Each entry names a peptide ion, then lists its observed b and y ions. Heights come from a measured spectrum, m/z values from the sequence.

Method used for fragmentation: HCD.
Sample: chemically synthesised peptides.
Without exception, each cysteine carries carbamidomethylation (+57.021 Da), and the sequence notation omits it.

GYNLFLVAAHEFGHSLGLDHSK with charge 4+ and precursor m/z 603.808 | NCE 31
147.113 | 15 <y1>
221.092 | 58 <b2>
234.145 | 18 <y2>
335.135 | 62 <b3>
371.204 | 31 <y3>
428.730 | 3 <y8^2+>
448.219 | 12 <b4>
486.231 | 9 <y4>
497.259 | 4 <y9^2+>
512.251 | 3 <y14^3+>
535.930 | 16 <y15^3+>
568.953 | 24 <y16^3+>
599.315 | 16 <y5>
606.648 | 30 <y17^3+>
655.671 | 41 <y18^3+>
656.336 | 50 <y6>
663.826 | 5 <y12^2+>
693.365 | 14 <y19^3+>
731.380 | 10 <y20^3+>
732.355 | 46 <y13^2+>
767.873 | 46 <y14^2+>
769.420 | 19 <y7>
803.392 | 100 <y15^2+>
852.926 | 91 <y16^2+>
856.452 | 34 <y8>
909.468 | 58 <y17^2+>
983.003 | 45 <y18^2+>
993.511 | 4 <y9>
1050.533 | 11 <y10>
1197.601 | 17 <y11>
1326.644 | 4 <y12>

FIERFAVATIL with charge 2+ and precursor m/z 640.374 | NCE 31
132.102 | 13 <y1>
245.186 | 43 <y2>
261.160 | 10 <b2>
346.234 | 3 <y3>
382.708 | 9 <b6^2+>
390.202 | 1 <b3>
417.271 | 2 <y4>
432.242 | 14 <b7^2+>
467.761 | 10 <b8^2+>
518.285 | 13 <b9^2+>
546.303 | 5 <b4>
693.372 | 3 <b5>
764.409 | 26 <b6>
863.477 | 46 <b7>
890.546 | 2 <y8>
934.515 | 50 <b8>
1019.588 | 6 <y9>
1035.562 | 100 <b9>
1148.646 | 15 <b10>

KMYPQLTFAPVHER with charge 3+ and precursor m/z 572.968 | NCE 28
175.119 | 5 <y1>
221.114 | 1 <y3^2+>
260.143 | 1 <b2>
319.174 | 42 <y5^2+>
324.662 | 7 <b5^2+>
354.693 | 15 <y6^2+>
381.204 | 4 <b6^2+>
423.206 | 16 <b3>
428.227 | 5 <y7^2+>
431.728 | 12 <b7^2+>
441.220 | 14 <y3>
478.751 | 7 <y8^2+>
505.262 | 1 <b8^2+>
535.293 | 3 <y9^2+>
540.289 | 7 <y4>
540.781 | 5 <b9^2+>
599.322 | 1 <y10^2+>
637.342 | 100 <y5>
647.849 | 22 <y11^2+>
648.317 | 24 <b5>
708.379 | 30 <y6>
729.380 | 11 <y12^2+>
761.401 | 16 <b6>
794.901 | 7 <y13^2+>
855.447 | 28 <y7>
862.449 | 15 <b7>
956.495 | 16 <y8>
1009.518 | 14 <b8>
1069.579 | 5 <y9>
1080.555 | 7 <b9>

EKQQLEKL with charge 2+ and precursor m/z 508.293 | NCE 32
132.102 | 37 <y1>
258.145 | 28 <b2>
260.197 | 100 <y2>
386.203 | 23 <b3>
389.239 | 33 <y3>
442.745 | 40 <b7^2+>
443.771 | 30 <y7^2+>
502.324 | 25 <y4>
514.262 | 14 <b4>
627.346 | 21 <b5>
630.382 | 25 <y5>
756.389 | 26 <b6>
758.441 | 53 <y6>
884.484 | 19 <b7>

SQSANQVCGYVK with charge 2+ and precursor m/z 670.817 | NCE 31
147.113 | 22 <y1>
216.098 | 79 <b2>
246.181 | 14 <y2>
303.130 | 18 <b3>
374.167 | 3 <b4>
409.245 | 5 <y3>
466.266 | 24 <y4>
484.237 | 3 <y8^2+>
488.210 | 4 <b5>
616.269 | 4 <b6>
626.297 | 57 <y5>
627.301 | 10 <y11^2+>
715.337 | 1 <b7>
725.365 | 38 <y6>
853.424 | 21 <y7>
967.467 | 46 <y8>
1038.504 | 32 <y9>
1125.536 | 100 <y10>
1194.521 | 1 <b11>

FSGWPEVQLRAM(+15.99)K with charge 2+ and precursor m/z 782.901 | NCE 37
147.113 | 4 <y1>
235.108 | 16 <b2>
292.129 | 12 <b3>
365.185 | 4 <y3>
431.252 | 4 <y7^2+>
478.208 | 8 <b4>
521.286 | 4 <y4>
544.300 | 32 <y9^2+>
634.370 | 10 <y5>
762.429 | 20 <y6>
861.497 | 26 <y7>
990.540 | 14 <y8>
1087.593 | 100 <y9>

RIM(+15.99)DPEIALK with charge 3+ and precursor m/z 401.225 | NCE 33
147.113 | 100 <y1>
209.118 | 21 <b3^2+>
260.197 | 40 <y2>
266.631 | 3 <b4^2+>
270.192 | 49 <b2>
331.234 | 32 <y3>
335.710 | 5 <y6^2+>
417.228 | 22 <b3>
444.318 | 37 <y4>
532.255 | 78 <b4>
573.361 | 11 <y5>
629.308 | 8 <b5>
670.413 | 12 <y6>
758.350 | 15 <b6>

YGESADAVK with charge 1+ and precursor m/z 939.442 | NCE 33
147.113 | 52 <y1>
221.092 | 34 <b2>
246.181 | 44 <y2>
317.218 | 100 <y3>
350.135 | 67 <b3>
432.245 | 92 <y4>
437.167 | 25 <b4>
503.282 | 27 <y5>
508.204 | 26 <b5>
590.314 | 63 <y6>
623.231 | 52 <b6>
694.268 | 83 <b7>
776.378 | 23 <y8>
793.336 | 22 <b8>

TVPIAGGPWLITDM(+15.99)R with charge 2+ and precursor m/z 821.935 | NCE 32
175.119 | 6 <y1>
201.123 | 21 <b2>
298.176 | 11 <b3>
322.154 | 49 <y2>
411.260 | 2 <b4>
437.181 | 7 <y3>
482.297 | 2 <b5>
524.268 | 8 <y8^2+>
538.229 | 34 <y4>
539.319 | 1 <b6>
552.779 | 3 <y9^2+>
581.290 | 1 <y10^2+>
596.340 | 2 <b7>
616.808 | 6 <y11^2+>
651.313 | 33 <y5>
673.350 | 5 <y12^2+>
721.877 | 100 <y13^2+>
764.397 | 19 <y6>
950.476 | 6 <y7>
1047.529 | 37 <y8>
1104.551 | 22 <y9>
1161.572 | 50 <y10>
1232.609 | 79 <y11>
1345.693 | 10 <y12>
1442.746 | 15 <y13>